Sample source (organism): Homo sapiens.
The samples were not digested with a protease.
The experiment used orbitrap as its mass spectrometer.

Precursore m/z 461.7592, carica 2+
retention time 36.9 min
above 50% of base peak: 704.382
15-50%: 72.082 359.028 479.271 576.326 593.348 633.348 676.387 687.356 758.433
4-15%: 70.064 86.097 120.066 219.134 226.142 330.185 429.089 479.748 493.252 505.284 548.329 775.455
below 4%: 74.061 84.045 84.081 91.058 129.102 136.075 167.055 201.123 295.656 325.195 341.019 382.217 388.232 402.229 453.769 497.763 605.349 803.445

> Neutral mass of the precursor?
In daltons, 921.504, from (m/z − 1.00728) × 2.

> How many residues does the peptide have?
9 residues in total.

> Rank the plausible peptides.
APRGPPQVT (very high, 99%)

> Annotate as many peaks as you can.
70.064: Imm-P | 72.082: Imm-V | 74.061: Imm-T | 84.045: Imm-Q-NH3 | 120.066: y1+ | 201.123: y2-H2O+ | 219.134: y2+ | 325.195: b3+ | 382.217: b4+ | 402.229: b8++ | 479.271: b5+ | 505.284: PRGPP internal | 548.329: a6+ | 576.326: b6+ | 633.348: PRGPPQ internal | 676.387: a7+ | 687.356: b7-NH3+ | 704.382: b7+ | 775.455: a8+ | 803.445: b8+

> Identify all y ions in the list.
y1 and y2.

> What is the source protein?
Exocyst complex component 8 (EXOC8, Q8IYI6), residues 297 to 305.

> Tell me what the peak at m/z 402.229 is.
m/z 402.229 is identified as b8++, representing the first 8 residues (APRGPPQV), charge 2+.